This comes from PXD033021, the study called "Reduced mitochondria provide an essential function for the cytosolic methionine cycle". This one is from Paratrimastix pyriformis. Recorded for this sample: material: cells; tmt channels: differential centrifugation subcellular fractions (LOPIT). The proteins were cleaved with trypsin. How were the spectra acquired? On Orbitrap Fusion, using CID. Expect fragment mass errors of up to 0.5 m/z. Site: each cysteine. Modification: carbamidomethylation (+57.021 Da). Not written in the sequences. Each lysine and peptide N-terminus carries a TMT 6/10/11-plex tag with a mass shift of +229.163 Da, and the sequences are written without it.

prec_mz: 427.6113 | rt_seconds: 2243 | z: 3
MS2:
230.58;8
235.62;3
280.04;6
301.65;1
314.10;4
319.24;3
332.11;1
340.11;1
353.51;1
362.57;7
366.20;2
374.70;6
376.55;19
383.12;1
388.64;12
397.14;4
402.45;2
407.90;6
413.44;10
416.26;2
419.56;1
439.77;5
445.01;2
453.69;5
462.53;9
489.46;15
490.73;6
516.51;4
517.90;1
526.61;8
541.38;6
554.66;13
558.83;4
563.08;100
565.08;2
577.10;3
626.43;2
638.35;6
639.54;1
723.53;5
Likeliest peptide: ATRPHLK [99%]
Formula: C52[13C]8H103N15[15N]2O13
Theoretical neutral mass: 1279.8130 Da
Precursor mass error: -0.8 ppm
Observed mass: 1279.812 Da
Matched peaks: y1 (376.55), y2 (489.46), y4^2+ (362.57), b3^2+ (280.04), b6^2+ (453.69), y4 (723.53), b5^2+ (397.14)